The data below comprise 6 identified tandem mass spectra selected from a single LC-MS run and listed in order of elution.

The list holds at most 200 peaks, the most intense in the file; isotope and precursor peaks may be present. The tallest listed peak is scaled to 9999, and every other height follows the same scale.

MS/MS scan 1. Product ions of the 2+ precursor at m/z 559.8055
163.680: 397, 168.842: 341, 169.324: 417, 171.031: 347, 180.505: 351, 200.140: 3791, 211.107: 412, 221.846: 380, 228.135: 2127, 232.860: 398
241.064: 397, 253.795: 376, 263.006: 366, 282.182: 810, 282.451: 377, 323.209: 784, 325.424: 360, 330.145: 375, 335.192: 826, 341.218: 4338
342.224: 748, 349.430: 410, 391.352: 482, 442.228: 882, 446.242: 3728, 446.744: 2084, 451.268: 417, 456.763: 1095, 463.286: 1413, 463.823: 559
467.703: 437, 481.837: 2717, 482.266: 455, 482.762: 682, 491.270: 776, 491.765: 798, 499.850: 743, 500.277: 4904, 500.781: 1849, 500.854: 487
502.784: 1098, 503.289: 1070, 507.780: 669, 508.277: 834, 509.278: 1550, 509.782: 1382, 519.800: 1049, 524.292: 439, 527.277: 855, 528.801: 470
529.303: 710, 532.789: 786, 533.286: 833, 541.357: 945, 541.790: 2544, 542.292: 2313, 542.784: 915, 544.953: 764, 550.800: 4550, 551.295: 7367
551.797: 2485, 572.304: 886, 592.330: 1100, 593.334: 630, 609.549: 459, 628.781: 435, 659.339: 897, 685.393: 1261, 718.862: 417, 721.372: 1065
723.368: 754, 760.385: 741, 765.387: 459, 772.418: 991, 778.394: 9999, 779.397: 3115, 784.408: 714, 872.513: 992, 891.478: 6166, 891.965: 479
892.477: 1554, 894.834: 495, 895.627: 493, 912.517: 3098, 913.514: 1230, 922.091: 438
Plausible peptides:
* NLLGEEKKST - 99%
Ions assigned: 778.394 y7, 551.295 precursor-17^2, 891.478 y8, 500.277 b9^2, 550.800 precursor-18^2, 341.218 b3, 200.140 a2, 446.242 y8^2, 779.397 y7 M+1, 912.517 b8, 551.797 precursor-17^2 M+1, 228.135 b2, 446.744 y8^2 M+1, 500.781 b9^2 M+1, 892.477 y8 M+1, 463.286 y4, 913.514 b8 M+1, 592.330 y5, 502.784 y9^2, 456.763 b8^2, 503.289 y9^2 M+1, 721.372 y6, 527.277 b5, 335.192 y3, 491.765 b9-17^2, 323.209 b3-18, 491.270 b9-18^2, 342.224 b3 M+1, 760.385 y7-18, 593.334 y5 M+1, 211.107 b2-17

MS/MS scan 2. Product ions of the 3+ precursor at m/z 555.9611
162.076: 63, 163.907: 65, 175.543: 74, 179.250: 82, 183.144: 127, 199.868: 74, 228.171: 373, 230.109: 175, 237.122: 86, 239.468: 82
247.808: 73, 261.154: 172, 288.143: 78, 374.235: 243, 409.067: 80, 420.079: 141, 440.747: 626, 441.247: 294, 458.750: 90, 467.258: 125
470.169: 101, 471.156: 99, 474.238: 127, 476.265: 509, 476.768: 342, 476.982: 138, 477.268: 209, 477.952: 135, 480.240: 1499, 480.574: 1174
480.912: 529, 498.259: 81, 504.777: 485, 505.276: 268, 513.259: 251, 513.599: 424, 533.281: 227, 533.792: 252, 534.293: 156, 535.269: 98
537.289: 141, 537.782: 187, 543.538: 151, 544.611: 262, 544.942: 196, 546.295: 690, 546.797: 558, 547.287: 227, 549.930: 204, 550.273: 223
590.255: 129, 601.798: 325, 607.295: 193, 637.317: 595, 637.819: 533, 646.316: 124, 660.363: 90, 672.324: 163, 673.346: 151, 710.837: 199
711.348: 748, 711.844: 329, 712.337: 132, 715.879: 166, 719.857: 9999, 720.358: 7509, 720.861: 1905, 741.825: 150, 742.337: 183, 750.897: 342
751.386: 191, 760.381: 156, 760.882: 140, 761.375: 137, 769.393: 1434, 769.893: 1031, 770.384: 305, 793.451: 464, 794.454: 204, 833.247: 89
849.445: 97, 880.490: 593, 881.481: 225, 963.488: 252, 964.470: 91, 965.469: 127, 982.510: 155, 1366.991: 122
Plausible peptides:
* KVPQNQNGKSKGYAF - 90%
Ions assigned: 719.857 y13^2, 720.358 y13^2 M+1, 720.861 y13^2 M+2, 480.240 y13^3, 769.393 y14^2, 480.574 y13^3 M+1, 769.893 y14^2 M+1, 711.348 y13-17^2, 480.912 y13^3 M+2, 228.171 b2, 750.897 b14^2, 711.844 y13-17^2 M+1, 513.259 y14^3, 550.273 y10^2, 710.837 y13-18^2, 607.295 y11^2, 672.324 y6, 760.381 y14-18^2, 760.882 y14-18^2 M+1, 237.122 y2

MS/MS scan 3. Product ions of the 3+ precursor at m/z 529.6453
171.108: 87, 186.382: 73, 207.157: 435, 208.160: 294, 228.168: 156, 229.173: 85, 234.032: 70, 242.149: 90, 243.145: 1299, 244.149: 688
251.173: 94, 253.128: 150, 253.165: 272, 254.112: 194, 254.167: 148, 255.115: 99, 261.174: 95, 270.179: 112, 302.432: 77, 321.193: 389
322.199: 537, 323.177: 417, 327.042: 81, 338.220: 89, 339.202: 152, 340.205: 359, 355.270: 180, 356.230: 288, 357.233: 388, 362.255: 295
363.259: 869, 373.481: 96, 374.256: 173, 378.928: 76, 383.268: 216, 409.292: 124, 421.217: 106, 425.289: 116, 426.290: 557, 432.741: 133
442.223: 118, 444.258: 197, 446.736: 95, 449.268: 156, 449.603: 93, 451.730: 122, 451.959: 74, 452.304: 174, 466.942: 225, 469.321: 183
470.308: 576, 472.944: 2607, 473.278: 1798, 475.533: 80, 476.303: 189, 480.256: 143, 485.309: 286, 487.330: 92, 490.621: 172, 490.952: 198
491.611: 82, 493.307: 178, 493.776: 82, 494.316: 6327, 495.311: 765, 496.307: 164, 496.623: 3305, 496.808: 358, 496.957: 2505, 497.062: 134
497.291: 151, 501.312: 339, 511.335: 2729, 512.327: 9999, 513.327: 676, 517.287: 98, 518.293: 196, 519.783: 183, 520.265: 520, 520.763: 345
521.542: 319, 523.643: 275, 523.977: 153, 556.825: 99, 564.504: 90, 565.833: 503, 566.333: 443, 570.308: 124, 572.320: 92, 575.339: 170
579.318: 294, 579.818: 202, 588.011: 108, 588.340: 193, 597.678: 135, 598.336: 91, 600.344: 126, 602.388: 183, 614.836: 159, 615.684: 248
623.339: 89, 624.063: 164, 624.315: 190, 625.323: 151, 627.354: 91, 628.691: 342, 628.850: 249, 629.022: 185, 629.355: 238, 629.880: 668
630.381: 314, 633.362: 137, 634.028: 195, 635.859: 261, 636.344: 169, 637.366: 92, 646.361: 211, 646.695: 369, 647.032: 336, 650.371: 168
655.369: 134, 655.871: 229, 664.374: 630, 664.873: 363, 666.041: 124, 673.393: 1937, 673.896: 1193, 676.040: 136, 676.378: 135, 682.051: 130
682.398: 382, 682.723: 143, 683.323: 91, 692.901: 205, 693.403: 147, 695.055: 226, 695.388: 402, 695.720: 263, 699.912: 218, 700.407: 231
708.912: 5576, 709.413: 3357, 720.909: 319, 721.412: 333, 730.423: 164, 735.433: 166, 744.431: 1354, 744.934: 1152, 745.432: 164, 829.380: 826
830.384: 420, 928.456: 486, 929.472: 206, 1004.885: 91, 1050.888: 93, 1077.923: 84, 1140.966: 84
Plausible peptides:
* VAASKERSGVSLAALK - 99%
Ions assigned: 708.912 y14^2, 709.413 y14^2 M+1, 496.623 y15^3, 472.944 y14^3, 496.957 y15^3 M+1, 673.393 y13^2, 473.278 y14^3 M+1, 744.431 y15^2, 673.896 y13^2 M+1, 744.934 y15^2 M+1, 629.880 y12^2, 664.374 b14^2, 565.833 y11^2, 566.333 y11^2 M+1, 664.873 b14^2 M+1, 501.312 y10^2, 721.412 b15^2 M+1, 720.909 b15^2, 630.381 y12^2 M+1, 523.643 precursor-18^3, 628.850 b13^2, 629.355 b13^2 M+1, 700.407 y14-17^2, 699.912 y14-18^2, 602.388 y6, 735.433 y15-18^2, 745.432 y15^2 M+2, 449.268 y13^3, 523.977 precursor-18^3 M+1, 497.291 y15^3 M+2, 655.369 b14-18^2, 556.825 y11-18^2, 449.603 y13^3 M+1, 242.149 b3

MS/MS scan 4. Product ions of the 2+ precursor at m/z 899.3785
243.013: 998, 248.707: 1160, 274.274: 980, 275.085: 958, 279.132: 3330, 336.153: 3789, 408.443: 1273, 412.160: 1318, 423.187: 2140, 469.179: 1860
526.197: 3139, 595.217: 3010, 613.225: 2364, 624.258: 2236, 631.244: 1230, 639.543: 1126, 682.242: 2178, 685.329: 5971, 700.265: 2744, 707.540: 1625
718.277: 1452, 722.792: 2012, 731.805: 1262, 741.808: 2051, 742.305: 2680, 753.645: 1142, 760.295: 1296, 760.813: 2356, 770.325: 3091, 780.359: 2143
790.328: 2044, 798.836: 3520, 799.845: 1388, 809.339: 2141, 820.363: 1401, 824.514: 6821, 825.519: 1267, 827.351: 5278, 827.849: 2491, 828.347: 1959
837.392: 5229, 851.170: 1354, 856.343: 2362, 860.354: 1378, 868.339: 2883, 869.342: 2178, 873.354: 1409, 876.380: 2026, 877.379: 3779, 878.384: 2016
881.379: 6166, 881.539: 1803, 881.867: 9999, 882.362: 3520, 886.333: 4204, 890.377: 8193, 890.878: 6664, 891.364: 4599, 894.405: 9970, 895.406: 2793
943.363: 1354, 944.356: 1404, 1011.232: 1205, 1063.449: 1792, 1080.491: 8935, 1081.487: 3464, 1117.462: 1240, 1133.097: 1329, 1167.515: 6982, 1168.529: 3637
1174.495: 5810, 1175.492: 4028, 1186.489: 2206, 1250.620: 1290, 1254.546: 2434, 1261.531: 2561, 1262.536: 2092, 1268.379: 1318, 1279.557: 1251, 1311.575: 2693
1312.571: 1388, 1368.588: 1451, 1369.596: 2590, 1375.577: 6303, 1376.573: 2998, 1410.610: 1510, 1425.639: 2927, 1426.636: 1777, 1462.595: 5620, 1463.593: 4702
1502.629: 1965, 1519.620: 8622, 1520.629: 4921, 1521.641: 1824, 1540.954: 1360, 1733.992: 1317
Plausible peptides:
* SGGGGGGGGSSWGGRSNSGPY - 99%
Ions assigned: 894.405 y9, 1080.491 y10, 1519.620 b19, 890.377 precursor-18^2, 1167.515 y11, 890.878 precursor-18^2 M+1, 1375.577 b17, 1174.495 b15, 1462.595 b18, 827.351 y19^2, 837.392 y8, 1520.629 b19 M+1, 1463.593 b18 M+1, 886.333 b12-18, 1175.492 b15 M+1, 336.153 y3, 877.379 y9-17, 1168.529 y11 M+1, 798.836 y18^2, 1081.487 y10 M+1, 279.132 y2, 526.197 b9-18, 770.325 y17^2, 1376.573 b17 M+1, 1425.639 y15, 895.406 y9 M+1, 700.265 b11-18, 1311.575 y13, 742.305 y16^2 M+1, 1261.531 b16, 827.849 y19^2 M+1, 1254.546 y12, 613.225 b10-18, 624.258 y6, 780.359 y7, 423.187 y4, 1262.536 b16 M+1, 741.808 y16^2, 790.328 y18-17^2, 876.380 y9-18, 878.384 y9-17 M+1, 722.792 b18-18^2, 1502.629 b19-17, 828.347 y19^2 M+2, 469.179 b8-18, 1521.641 b19 M+2, 1063.449 y10-17, 1426.636 y15 M+1, 718.277 b11, 1368.588 y14, 820.363 y8-17, 1312.571 y13 M+1, 943.363 b13-18, 412.160 b7-18, 731.805 b18^2, 631.244 b10

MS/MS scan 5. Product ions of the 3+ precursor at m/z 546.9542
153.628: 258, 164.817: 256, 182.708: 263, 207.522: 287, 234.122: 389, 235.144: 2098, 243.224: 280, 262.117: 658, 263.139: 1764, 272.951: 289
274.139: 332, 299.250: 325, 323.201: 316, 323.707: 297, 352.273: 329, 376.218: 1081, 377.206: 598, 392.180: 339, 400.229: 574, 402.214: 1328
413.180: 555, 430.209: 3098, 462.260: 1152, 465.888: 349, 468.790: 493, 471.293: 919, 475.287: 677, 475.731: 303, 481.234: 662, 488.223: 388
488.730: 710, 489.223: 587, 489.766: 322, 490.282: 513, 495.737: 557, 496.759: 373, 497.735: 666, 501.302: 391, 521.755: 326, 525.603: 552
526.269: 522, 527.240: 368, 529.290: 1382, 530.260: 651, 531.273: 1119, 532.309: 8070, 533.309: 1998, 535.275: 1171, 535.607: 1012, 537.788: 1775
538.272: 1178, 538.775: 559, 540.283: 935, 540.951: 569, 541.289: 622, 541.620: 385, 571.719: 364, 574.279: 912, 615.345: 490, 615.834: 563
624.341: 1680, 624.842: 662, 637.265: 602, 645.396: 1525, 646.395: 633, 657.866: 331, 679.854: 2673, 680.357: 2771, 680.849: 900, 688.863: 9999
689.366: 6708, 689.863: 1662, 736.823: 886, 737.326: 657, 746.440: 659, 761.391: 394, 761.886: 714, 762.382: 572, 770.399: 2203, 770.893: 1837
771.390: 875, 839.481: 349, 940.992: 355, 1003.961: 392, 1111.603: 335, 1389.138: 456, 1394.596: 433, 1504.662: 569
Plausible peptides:
* VYENMKQTLGVTQK - 99%
Ions assigned: 688.863 y12^2, 532.309 y5, 689.366 y12^2 M+1, 680.357 y12-18^2 M+1, 679.854 y12-18^2, 770.399 y13^2, 235.144 a2, 533.309 y5 M+1, 263.139 b2, 624.341 y11^2, 689.863 y12^2 M+2, 645.396 y6, 376.218 y3, 471.293 KQTL internal, 574.279 b10-17^2, 761.886 y13-17^2, 488.730 b8-18^2, 475.287 y4, 497.735 b8^2, 624.842 y11^2 M+1, 746.440 y7, 646.395 y6 M+1, 541.289 precursor-18^3 M+1, 637.265 b5, 489.223 b8-17^2, 762.382 y13-17^2 M+1, 540.951 precursor-18^3, 615.834 y11-17^2, 761.391 y13-18^2, 541.620 precursor-18^3 M+2, 392.180 b3, 323.201 y6^2

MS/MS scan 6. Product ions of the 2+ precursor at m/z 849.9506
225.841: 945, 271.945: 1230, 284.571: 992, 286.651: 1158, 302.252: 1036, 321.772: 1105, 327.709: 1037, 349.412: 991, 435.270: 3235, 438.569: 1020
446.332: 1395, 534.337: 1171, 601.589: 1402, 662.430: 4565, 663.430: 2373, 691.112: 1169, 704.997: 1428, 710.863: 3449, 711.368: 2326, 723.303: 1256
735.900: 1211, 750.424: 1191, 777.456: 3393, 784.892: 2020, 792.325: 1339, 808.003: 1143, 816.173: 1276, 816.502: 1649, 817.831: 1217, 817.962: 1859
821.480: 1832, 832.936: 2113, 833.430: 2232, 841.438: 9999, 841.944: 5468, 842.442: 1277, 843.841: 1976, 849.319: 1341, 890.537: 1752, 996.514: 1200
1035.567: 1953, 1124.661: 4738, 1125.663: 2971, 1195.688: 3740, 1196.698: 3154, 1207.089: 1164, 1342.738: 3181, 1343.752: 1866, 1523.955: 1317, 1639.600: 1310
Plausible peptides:
* NNQFASFIDKVRFL - 99%
Ions assigned: 841.438 precursor-17^2, 841.944 precursor-17^2 M+1, 662.430 y5, 1195.688 y10, 710.863 b12^2, 777.456 y6, 435.270 y3, 1342.738 y11, 1196.698 y10 M+1, 663.430 y5 M+1, 711.368 b12^2 M+1, 1343.752 y11 M+1, 890.537 y7, 792.325 b7-17, 842.442 precursor-17^2 M+2, 735.900 y12^2, 534.337 y4

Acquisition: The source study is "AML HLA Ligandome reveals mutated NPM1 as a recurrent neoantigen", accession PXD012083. The sample comes from Homo sapiens. Experimental condition: material: peripheral blood mononuclear cells; clinical group: acute myeloid leukemia; extract: HLA-bound peptides (immunoprecipitation). No digest: the peptides were measured without adding a protease. Fragment ions were generated by CID.